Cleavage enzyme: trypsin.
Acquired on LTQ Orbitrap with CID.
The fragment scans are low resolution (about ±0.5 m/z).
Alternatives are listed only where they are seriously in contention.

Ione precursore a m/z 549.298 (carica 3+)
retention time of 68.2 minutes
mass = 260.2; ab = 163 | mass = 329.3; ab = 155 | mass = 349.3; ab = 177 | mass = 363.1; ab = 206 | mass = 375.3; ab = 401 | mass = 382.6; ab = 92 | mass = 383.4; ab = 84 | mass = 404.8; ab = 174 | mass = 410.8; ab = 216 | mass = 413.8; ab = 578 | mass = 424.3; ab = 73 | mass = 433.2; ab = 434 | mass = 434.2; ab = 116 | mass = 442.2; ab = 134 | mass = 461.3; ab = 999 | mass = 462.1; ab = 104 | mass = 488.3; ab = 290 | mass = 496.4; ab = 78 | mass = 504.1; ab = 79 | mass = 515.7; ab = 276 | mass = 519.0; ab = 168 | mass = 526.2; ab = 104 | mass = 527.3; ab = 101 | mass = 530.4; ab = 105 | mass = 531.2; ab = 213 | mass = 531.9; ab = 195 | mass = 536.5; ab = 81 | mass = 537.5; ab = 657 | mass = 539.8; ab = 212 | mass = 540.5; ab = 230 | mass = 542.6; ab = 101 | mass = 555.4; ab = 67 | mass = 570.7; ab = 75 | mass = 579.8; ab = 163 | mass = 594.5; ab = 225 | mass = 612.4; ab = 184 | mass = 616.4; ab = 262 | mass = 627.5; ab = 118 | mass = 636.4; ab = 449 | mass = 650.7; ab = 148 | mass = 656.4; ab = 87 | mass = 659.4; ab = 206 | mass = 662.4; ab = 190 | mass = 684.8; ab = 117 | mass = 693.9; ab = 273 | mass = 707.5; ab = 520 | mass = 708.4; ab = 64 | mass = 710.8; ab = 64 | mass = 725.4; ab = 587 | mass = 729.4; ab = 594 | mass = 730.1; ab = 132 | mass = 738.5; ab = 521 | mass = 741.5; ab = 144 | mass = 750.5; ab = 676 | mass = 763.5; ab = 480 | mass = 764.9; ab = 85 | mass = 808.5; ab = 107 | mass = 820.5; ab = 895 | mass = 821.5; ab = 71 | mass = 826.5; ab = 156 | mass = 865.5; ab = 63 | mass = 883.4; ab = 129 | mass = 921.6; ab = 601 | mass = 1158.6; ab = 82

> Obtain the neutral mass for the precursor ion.
(m/z − 1.00728) × 3 = 1644.872 Da.

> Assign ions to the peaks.
- 260.2: y2
- 375.3: y3
- 488.3: y4
- 616.4: y5
- 763.5: y6
- 820.5: y7
- 410.8: y7^2
- 921.6: y8
- 461.3: y8^2
- 555.4: b6
- 612.4: b7
- 725.4: b8
- 363.1: b8^2
- 826.5: b9
- 413.8: b9^2
- 883.4: b10
- 442.2: b10^2
- 515.7: b11^2
- 1158.6: b12
- 579.8: b12^2
- 636.4: b13^2
- 750.5: b15^2
- 707.5: b8-H2O
- 404.8: b9-H2O^2
- 865.5: b10-H2O
- 433.2: b10-H2O^2
- 570.7: b12-H2O^2
- 627.5: b13-H2O^2
- 741.5: b15-H2O^2
- 693.9: b14^2 or y13-H2O^2
- 708.4: b8-H2O isotope
- 821.5: y7 isotope

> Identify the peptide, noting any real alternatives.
{"IAGTPDGITGFQLDLK": "almost certain"}

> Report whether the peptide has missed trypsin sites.
There are none.

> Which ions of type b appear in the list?
b6, b7, b8, b9, b10, b11, b12, b13 and b15.

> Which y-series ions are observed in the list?
y2, y3, y4, y5, y6, y7 and y8.